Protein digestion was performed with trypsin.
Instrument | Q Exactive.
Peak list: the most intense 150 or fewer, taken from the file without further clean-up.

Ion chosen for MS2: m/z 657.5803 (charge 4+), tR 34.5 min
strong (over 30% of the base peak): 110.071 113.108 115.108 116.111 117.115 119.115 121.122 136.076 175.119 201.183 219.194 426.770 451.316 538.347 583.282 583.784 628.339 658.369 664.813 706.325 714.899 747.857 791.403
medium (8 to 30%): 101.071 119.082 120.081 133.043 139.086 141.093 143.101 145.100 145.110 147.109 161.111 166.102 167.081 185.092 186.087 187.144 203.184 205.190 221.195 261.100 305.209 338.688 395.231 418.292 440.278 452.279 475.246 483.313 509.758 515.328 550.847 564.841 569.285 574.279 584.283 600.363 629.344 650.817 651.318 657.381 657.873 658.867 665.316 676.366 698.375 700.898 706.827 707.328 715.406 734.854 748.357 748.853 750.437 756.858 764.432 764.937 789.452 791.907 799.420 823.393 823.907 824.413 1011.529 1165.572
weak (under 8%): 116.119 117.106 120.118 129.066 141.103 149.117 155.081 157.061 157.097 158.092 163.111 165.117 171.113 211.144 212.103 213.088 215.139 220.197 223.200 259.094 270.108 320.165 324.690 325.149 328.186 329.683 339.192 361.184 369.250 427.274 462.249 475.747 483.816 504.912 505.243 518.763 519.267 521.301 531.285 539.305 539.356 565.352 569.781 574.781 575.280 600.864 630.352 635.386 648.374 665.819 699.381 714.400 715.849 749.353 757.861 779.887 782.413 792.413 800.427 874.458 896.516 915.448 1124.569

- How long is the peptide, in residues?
  Residues: 17.

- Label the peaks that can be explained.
  451.316 y1+, 538.347 y2+, 698.375 y3+, 799.420 y4+, 452.279 b1+, 539.305 b2+, 676.366 b3+, 338.688 b3++, 789.452 b4+, 395.231 b4++, 475.246 b5++, 518.763 b6++, 1165.572 b7+, 583.282 b7++, 664.813 b8++, 521.301 b2-H2O+, 329.683 b3-H2O++, 509.758 b6-H2O++, 574.279 b7-H2O++, 706.325 b9-H2O++, 756.858 b10-H2O++, 648.374 a3+, 101.071 immonium Q, 110.071 immonium H, 133.043 immonium C(cam), 136.076 immonium Y, 305.209 cleaved tag, 113.108 reporter, 115.108 reporter, 116.111 reporter, 116.119 reporter, 117.106 reporter, 117.115 reporter, 119.115 reporter, 120.118 reporter, 121.122 reporter, 339.192 b3++ M+1, 475.747 b5++ M+1, 519.267 b6++ M+1, 539.356 y2+ M+1, 574.781 b7-H2O++ M+1, 575.280 b7-H2O++ M+2, 583.784 b7++ M+1, 584.283 b7++ M+2, 665.316 b8++ M+1, 665.819 b8++ M+2, 699.381 y3+ M+1, 706.827 b9-H2O++ M+1, 707.328 b9-H2O++ M+2, 800.427 y4+ M+1

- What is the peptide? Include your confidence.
  (+304.21)-FSHLC(+57.02)SEYTTLGQTC(+57.02)SK(+304.21)
Chance of being right: 99%

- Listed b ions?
  b1, b2, b3, b4, b5, b6, b7 and b8.

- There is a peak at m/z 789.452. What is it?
  You are looking at b4+ at m/z 789.452, which corresponds to the first 4 residues (FSHL), charge 1+.